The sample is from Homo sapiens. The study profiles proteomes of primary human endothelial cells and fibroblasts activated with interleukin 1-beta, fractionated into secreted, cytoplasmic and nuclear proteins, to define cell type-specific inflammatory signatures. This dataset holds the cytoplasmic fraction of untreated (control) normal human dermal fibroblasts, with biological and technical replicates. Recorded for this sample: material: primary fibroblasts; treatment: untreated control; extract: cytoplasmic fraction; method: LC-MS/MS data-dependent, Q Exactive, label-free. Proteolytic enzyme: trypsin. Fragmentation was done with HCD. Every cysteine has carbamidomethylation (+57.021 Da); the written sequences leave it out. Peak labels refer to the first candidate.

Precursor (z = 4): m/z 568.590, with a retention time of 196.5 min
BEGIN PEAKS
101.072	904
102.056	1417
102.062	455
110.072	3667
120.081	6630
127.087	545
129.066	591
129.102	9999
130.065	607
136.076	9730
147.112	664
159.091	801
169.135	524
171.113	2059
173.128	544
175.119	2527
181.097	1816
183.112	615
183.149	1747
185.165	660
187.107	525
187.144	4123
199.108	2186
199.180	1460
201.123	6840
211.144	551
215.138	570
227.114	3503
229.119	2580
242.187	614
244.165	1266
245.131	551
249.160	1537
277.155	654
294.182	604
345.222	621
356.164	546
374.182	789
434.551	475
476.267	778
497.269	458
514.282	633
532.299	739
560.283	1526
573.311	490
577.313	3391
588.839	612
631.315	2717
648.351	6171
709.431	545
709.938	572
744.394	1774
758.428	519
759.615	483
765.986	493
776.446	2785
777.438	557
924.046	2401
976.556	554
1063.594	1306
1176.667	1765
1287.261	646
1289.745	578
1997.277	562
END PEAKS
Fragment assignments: 175.119 = y1 +R | 345.222 = y3 +LG | 476.267 = y4 +M | 577.313 = y5 +T | 648.351 = y6 +A | 776.446 = y7 +K | 976.556 = y9 +TV | 1063.594 = y10 +S | 532.299 = y10++ | 1176.667 = y11 +L | 588.839 = y11++ | 1289.745 = y12 +I | 709.431 = y13++ +K | 765.986 = y14++ +L | 924.046 = y17++ +STQ | 211.144 = b2 +IP | 560.283 = y5-NH3 | 631.315 = y6-NH3 | 758.428 = y7-H2O | 294.182 = b3-H2O | 183.149 = a2 | 101.072 = immonium Q | 709.938 = y13++ M+1
Proposed sequence: IPTISTQLKILSTVKATMLGR (almost certain)
PTMs: none
Calculated mass: 2270.3396 Da
Intensity explained: 31%
Protein match: Vinculin (VCL, P18206)
Organism: Homo sapiens